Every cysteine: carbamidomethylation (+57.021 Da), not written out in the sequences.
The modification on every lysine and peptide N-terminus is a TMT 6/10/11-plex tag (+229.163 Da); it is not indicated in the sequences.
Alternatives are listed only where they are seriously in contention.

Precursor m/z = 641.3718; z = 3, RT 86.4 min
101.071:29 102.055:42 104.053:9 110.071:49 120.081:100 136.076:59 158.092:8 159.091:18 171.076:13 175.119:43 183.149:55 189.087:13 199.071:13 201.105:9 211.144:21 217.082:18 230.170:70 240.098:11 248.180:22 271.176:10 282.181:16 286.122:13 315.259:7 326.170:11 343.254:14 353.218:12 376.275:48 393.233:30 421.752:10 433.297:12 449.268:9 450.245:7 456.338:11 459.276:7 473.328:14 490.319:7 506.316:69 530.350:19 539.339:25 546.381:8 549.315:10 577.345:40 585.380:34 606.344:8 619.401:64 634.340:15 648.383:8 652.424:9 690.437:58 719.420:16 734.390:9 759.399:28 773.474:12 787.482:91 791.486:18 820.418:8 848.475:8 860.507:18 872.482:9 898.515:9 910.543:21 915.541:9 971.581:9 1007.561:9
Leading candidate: YLIATSEQPIAAFLR
Reliability: 99%
PTMs: only the fixed ones
Monoisotopic mass: 1921.0876 Da
Matched intensity: 64%
Backbone bonds with an ion: 9 of 14
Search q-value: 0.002
Neutral mass: 1921.094 Da
Order taken from the database: S6-E7, P9-I10, A11-L14
What each peak is:
F immonium	120.08
y7	787.48
whole tag	230.17
b2	506.32
b3	619.40
Y immonium	136.08
b4	690.44
internal-PI-28	183.15
y1	175.12
E immonium	102.06
y5	577.35
b1	393.23
Q immonium	101.07
internal-PI	211.14
b6-18	860.51
internal-SE	217.08
b5	791.49
internal-PIA	282.18
internal-TS	189.09
internal-SE-18	199.07
internal-TS-18	171.08
b5-18	773.47
internal-PIAA	353.22
y2-17	271.18
b7	1007.56
y8-17	898.52
y8	915.54
y1-17	158.09

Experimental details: The sample material stems from Oreochromis niloticus niloticus. Recorded for this sample: fraction: 10. Protease for the digest: trypsin. These are HCD spectra acquired on Q Exactive.